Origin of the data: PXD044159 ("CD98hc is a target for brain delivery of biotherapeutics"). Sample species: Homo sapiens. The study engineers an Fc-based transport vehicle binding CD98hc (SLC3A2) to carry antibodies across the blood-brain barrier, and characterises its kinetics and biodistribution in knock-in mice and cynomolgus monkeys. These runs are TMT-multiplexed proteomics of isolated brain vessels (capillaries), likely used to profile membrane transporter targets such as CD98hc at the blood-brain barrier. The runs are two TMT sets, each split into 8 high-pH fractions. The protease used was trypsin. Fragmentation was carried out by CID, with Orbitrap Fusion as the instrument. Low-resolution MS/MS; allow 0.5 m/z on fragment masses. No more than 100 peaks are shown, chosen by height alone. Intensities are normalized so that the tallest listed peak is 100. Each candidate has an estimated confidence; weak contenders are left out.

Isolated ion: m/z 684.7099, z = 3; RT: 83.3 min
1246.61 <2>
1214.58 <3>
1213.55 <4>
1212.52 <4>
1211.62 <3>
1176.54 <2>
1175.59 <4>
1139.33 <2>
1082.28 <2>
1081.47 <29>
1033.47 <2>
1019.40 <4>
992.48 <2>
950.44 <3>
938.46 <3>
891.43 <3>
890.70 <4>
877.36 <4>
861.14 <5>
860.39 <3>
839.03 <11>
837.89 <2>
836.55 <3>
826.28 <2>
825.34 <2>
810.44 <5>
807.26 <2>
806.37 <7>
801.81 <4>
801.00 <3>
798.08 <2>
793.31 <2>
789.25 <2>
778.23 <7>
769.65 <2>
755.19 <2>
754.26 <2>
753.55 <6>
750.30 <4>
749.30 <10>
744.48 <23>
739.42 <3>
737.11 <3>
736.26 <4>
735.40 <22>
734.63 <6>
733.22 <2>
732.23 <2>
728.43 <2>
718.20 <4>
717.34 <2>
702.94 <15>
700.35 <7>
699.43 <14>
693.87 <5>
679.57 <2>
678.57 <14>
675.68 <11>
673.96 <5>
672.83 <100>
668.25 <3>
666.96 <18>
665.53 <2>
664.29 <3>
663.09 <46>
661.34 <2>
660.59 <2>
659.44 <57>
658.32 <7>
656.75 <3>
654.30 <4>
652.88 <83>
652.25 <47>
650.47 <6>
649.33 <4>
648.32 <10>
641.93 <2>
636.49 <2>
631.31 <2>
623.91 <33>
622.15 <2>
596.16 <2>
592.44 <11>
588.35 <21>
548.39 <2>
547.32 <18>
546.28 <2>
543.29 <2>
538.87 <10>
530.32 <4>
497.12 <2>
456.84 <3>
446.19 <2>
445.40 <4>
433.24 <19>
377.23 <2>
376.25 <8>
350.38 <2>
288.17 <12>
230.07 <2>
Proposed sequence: [TMT6plex]-GEFTNLQGVAASTNGK[TMT6plex] (confidence 90%)
Modified residues: a TMT 6/10/11-plex tag on the N-terminus and a TMT 6/10/11-plex tag on K16
Explained intensity: 34%
Protein: Tripartite motif-containing protein 2 (TRIM2, Q9C040)
Protein positions: 484-499
Taxon: Homo sapiens
Observed mass: 2051.108 Da
Order not fixed by the main ion series: G1-L6, Q7-G8
Identified fragments: 376.25 is y_1, 433.24 is y_2, 547.32 is y_3, 648.32 is y_4, 735.40 is y_5, 806.37 is y_6, 891.43 is b_6, 538.87 is b_8++, 1175.59 is b_9, 588.35 is b_9++, 1246.61 is b_10, 623.91 is b_10++, 659.44 is b_11++, 702.94 is b_12++, 839.03 is b_15++, 631.31 is y_4-NH3, 860.39 is y_7-NH3, 744.48 is b_13-H2O++, 678.57 is precursor-H2O+++, 377.23 is y_1 iso1, 548.39 is y_3 iso1, 649.33 is y_4 iso1, 736.26 is y_5 iso1, 807.26 is y_6 iso1, 1176.54 is b_9 iso1